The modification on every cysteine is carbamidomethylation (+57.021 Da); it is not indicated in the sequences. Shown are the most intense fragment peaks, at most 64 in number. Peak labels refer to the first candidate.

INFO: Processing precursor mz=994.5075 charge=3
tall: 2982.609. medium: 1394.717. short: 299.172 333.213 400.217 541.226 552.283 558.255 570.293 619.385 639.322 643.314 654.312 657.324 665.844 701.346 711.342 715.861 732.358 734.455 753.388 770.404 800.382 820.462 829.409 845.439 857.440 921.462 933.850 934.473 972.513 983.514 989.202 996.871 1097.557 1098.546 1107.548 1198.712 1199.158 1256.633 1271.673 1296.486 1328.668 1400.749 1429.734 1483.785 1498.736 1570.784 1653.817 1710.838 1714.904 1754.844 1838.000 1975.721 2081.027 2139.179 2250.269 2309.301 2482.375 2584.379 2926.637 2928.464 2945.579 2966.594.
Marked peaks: {"y3": 333.21, "int. NATI": 400.22, "b5-NH3": 541.23, "b5": 558.26, "b6-NH3": 654.31, "b7-NH3": 753.39, "b7": 770.40, "b8": 857.44, "y9": 934.47, "y10": 1097.56, "b12": 1271.67, "b13": 1328.67, "y13": 1394.72, "b14": 1429.73, "b15-H2O": 1498.74, "b16-NH3": 1570.78, "y16": 1653.82, "y17": 1710.84, "b18-NH3": 1754.84}
Peptide call: SLNNELVSSDIVGTSAPSIYDSNATIVSK
Match probability: 90%
PTMs: none
Chemical formula: C127H209N33O49
Share of listed intensity explained: 23%
Bonds covered: 10 of 28
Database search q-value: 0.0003
Cleavage: one end was not made by the enzyme
Order not fixed by the main ion series: S1-E5, L6-V7, S9-V12, S15-A16, P17-I19, D21-I26, V27-K29

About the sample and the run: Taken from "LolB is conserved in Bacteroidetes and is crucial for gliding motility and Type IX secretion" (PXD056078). Sampled organism(s): Flavobacterium johnsoniae. Outer membrane fractions of Flavobacterium johnsoniae wild type and lolA1 or lolB1 deletion strains grown in rich CYE medium were compared by label-free proteomics. The aim was to see which outer membrane proteins and lipoproteins, especially gliding and Type IX secretion components, depend on LolA1 and LolB1. Digested with trypsin. MS instrument: timsTOF Pro.